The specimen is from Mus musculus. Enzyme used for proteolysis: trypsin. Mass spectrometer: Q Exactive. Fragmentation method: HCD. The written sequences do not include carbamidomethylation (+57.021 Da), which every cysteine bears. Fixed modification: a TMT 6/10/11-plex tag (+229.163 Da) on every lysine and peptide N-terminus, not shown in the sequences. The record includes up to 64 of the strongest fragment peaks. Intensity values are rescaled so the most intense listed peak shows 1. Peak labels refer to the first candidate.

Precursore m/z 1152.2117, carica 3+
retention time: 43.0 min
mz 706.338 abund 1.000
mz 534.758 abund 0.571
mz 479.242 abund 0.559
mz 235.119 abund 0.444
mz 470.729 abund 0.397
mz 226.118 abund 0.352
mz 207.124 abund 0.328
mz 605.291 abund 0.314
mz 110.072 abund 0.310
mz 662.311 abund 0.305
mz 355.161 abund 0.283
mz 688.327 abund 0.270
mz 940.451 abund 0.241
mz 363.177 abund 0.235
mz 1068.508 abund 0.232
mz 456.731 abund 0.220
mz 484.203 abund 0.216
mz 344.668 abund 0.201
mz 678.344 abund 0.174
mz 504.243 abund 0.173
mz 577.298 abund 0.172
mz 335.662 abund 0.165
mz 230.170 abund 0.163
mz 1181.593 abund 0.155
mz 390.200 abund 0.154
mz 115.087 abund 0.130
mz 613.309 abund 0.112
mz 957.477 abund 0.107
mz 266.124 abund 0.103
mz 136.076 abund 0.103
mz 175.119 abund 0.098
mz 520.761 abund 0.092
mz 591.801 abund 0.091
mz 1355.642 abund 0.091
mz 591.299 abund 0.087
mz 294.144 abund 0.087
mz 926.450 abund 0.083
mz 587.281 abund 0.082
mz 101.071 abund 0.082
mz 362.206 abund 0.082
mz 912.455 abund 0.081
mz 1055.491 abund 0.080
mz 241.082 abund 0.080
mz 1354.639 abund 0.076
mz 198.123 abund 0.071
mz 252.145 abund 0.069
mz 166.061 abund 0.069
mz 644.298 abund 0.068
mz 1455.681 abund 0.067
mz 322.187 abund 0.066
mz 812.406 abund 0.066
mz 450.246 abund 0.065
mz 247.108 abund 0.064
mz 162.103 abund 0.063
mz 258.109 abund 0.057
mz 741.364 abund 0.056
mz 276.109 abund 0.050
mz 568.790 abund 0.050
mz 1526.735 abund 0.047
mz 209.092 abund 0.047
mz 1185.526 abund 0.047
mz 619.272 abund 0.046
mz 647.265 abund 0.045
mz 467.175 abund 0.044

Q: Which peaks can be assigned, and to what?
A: 175.119 is y1, 322.187 is y2, 450.246 is y3, 613.309 is y4, 741.364 is y5, 812.406 is y6, 926.450 is y7, 1055.491 is y8, 1354.639 is y11, 1455.681 is y12, 1526.735 is y13, 390.200 is b1, 504.243 is b2, 605.291 is b3, 706.338 is b4, 940.451 is b6, 470.729 is b6^2+, 1068.508 is b7, 534.758 is b7^2+, 1181.593 is b8, 591.299 is b8^2+, 587.281 is b3-18, 688.327 is b4-18, 362.206 is a1, 577.298 is a3, 678.344 is a4, 912.455 is a6, 198.123 is int PQ-28, 207.124 is int PH-28, 226.118 is int PQ, 235.119 is int PH, 258.109 is int QE, 266.124 is int HQ, 355.161 is int PQE, 363.177 is int PHQ, 484.203 is int PQEE, 647.265 is int PQEEY, 101.071 is immonium Q, 110.072 is immonium H, 136.076 is immonium Y, 230.170 is intact tag, 591.801 is b8^2+ isotope, 1355.642 is y11 isotope

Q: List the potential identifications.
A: CNTTPHQIPQEEYTATGLEENAQYQFR
Reliability: 99%